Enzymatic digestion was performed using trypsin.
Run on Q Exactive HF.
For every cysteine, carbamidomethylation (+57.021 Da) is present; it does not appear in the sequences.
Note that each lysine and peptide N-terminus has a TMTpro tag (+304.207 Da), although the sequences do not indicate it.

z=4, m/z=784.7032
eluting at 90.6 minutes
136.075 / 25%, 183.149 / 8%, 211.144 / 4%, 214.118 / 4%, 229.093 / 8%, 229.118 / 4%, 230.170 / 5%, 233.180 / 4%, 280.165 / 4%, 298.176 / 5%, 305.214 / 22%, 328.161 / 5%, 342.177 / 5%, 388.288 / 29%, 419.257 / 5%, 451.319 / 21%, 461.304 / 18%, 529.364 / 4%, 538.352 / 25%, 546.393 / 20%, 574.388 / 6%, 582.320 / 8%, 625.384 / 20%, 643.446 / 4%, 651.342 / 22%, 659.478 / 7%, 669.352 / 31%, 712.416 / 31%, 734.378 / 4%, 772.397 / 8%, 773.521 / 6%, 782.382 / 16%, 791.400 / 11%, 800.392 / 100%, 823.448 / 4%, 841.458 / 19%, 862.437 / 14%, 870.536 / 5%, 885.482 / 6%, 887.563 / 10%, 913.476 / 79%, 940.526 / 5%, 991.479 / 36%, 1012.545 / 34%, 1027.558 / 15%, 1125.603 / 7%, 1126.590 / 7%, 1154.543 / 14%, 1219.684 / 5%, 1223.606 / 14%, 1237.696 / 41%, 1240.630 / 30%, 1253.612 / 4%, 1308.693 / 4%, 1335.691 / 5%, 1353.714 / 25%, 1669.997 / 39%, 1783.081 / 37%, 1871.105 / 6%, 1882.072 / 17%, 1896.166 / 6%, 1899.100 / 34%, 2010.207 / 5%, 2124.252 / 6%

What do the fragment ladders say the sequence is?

The precursor at m/z 784.7032 with charge 4+ has a neutral mass of 3134.784 Da.

y series (read from the C-terminus; start 19.018, water plus a proton):
y1 451.319: +432.301 = K(+304.21)
y2 538.352: +87.033 = S
y3 625.384: +87.032 = S
y4 712.416: +87.032 = S
y5 841.458: +129.042 = E
y6 940.526: +99.068 = V
y7 1027.558: +87.032 = S
y9 1237.696: +210.138 = possibly L/I + P (order not shown)
y10 1669.997: +432.301 = K(+304.21)
y11 1783.081: +113.084 = L/I
y12 1896.166: +113.085 = L/I
y13 2010.207: +114.041 = N
y14 2124.252: +114.045 = N
Mass difference, last y ion to MH+: 1011.54 = a gap, not read here

b series, read from the N-terminus, starting from a proton (1.007):
b1 419.257: +418.250 = N with the terminal +304.21
b2 582.320: +163.063 = Y
b3 669.352: +87.032 = S
b4 800.392: +131.040 = M
b5 913.476: +113.084 = L/I
b6 1012.545: +99.069 = V
b7 1126.590: +114.045 = N
b8 1240.630: +114.040 = N
b9 1353.714: +113.084 = L/I
b11 1899.100: +545.386 = possibly K(+304.21) + L/I (order not shown)

That gives NYSMLVNNLLK(210.138 Da)SVESSSK; these steps do not settle the rest. L stands for leucine or isoleucine, which have the same mass.

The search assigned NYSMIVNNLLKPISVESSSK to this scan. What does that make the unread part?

Gap 210.138 -> PI (210.137)
Total: 3134.783 Da calculated, 3134.784 Da from the precursor.

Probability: 99%
Assigned peaks: b4 at 800.392 | b5 at 913.476 | y9 at 1237.696 | y10 at 1669.997 | y11 at 1783.081 | b6 at 1012.545 | b11 at 1899.100 | b3 at 669.352 | y4 at 712.416 | b8 at 1240.630 | b9 at 1353.714 | immonium Y at 136.075 | y2 at 538.352 | cleaved tag at 305.214 | b3-H2O at 651.342 | y1 at 451.319 | y3 at 625.384 | LK internal at 546.393 | y5 at 841.458 | b11-NH3 at 1882.072 | b4-H2O at 782.382 | y7 at 1027.558 | b8-NH3 at 1223.606 | PI-CO internal at 183.149 | b2 at 582.320 | a4 at 772.397 | NN internal at 229.093 | b7 at 1126.590 | LLK internal at 659.478 | y12 at 1896.166 | NLLK internal at 773.521 | a11 at 1871.105 | a5 at 885.482 | y14 at 2124.252 | PIS internal at 298.176 | b1 at 419.257 | y6 at 940.526 | y13 at 2010.207 | y9-H2O at 1219.684 | NNL internal at 342.177 | VNN internal at 328.161 | PIS-H2O internal at 280.165 | VN internal at 214.118 | y5-H2O at 823.448 | LKP internal at 643.446 | PI internal at 211.144 | VE internal at 229.118